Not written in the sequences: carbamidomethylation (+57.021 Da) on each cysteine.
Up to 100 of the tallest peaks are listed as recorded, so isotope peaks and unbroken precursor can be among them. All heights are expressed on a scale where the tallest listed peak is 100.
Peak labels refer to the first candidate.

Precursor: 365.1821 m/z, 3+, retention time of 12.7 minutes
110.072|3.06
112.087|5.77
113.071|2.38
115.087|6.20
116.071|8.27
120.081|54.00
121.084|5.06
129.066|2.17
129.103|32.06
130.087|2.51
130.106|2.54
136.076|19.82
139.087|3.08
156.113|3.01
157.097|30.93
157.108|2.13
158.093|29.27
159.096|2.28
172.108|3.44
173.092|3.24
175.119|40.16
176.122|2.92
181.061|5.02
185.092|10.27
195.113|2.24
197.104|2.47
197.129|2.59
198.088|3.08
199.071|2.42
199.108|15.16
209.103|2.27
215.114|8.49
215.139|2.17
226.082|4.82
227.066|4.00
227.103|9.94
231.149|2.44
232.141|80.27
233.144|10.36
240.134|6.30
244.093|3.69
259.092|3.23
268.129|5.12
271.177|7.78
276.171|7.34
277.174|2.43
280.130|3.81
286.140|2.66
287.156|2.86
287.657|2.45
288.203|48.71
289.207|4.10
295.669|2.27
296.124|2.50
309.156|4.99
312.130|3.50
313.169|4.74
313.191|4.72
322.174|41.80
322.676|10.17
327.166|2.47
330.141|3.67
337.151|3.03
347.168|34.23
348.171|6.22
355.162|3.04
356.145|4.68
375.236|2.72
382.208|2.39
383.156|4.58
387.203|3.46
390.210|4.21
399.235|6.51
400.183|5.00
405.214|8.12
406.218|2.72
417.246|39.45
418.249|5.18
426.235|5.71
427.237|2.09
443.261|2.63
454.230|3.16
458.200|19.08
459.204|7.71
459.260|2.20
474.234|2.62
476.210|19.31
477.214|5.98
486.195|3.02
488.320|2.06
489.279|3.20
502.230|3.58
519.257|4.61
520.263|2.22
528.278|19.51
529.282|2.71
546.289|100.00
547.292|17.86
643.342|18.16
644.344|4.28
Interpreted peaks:
imm R-NH3: 112.087
imm F: 120.081
imm F isotope: 121.084
y1-H2O+: 157.108
y1-NH3+: 158.093
y1-NH3+ isotope: 159.096
y1+: 175.119
y1+ isotope: 176.122
y2-NH3+: 215.114
y2+: 232.141
y2+ isotope: 233.144
b2+: 276.171
b2+ isotope: 277.174
y3-NH3+: 330.141
y3+: 347.168
y3+ isotope: 348.171
b3-H2O+: 387.203
b3+: 405.214
b3+ isotope: 406.218
y4-H2O+: 458.200
y4-H2O+ isotope: 459.204
y4+: 476.210
y4+ isotope: 477.214
b4-NH3+: 502.230
b4+: 519.257
b4+ isotope: 520.263
Peptide: FKENVEDGR
Chance of being right: 99%
Could also be: none close
Modifications: none; Mass error: +4.1 ppm; Bonds covered: 7 of 8; Protein match: Dimethylaniline monooxygenase [N-oxide-forming] 2 (Fmo2, Q8K2I3); Protein positions: 43-51; Protein's organism: Mus musculus; Neutral mass: 1092.524 Da; Order taken from the database: F1-K2

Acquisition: Organism(s): Mus musculus. Experimental condition: strain: C57BL/6J; material: isolated lung alveolar type 2 cells; genotype: Sftpc I73T knock-in with Emc3 deletion in AT2 cells (I73T/CreERT;Emc3 flox/flox). Enzyme: trypsin. Instrument: Q Exactive HF, HCD.